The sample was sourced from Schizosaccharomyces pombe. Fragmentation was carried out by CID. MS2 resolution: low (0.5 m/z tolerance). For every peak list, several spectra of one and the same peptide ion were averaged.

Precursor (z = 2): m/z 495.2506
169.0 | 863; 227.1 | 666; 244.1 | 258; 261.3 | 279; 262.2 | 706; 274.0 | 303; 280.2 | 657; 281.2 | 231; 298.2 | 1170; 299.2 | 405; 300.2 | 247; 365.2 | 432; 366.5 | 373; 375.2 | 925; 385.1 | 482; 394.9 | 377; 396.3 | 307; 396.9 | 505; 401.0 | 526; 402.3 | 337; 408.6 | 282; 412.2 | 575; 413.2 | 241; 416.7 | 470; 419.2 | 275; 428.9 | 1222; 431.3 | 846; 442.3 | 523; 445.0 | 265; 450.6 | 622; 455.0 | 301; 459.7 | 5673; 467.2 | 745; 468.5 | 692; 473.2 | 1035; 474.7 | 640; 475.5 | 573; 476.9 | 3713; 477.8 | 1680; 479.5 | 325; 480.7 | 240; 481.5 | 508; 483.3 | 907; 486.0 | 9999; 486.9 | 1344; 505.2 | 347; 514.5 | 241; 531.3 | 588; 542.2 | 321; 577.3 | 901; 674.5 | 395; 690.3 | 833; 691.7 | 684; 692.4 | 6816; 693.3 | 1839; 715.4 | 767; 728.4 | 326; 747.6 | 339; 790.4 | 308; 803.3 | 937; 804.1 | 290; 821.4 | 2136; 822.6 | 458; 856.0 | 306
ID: APEPGYIDK
How sure: 0.99
Modifications: none
Formula: C45H68N10O15
Calculated monoisotopic mass: 988.4866 Da
Backbone bonds with an ion: 5 of 8
From protein: DNA-directed RNA polymerase III subunit RPC2 (rpc2, Q10233)
Position in protein: 891-899
Protein's organism: Schizosaccharomyces pombe
Fragment assignments: precursor-H2O^2 (486.0), y6 (692.4), y8^2 (459.7), y7 (821.4), y6 M+1 (693.3), b3 (298.2), y3 (375.2), y5-H2O (577.3), b2 (169.0), y2 (262.2), b3-H2O (280.2), y7 M+1 (822.6), b7 (728.4), y2-H2O (244.1)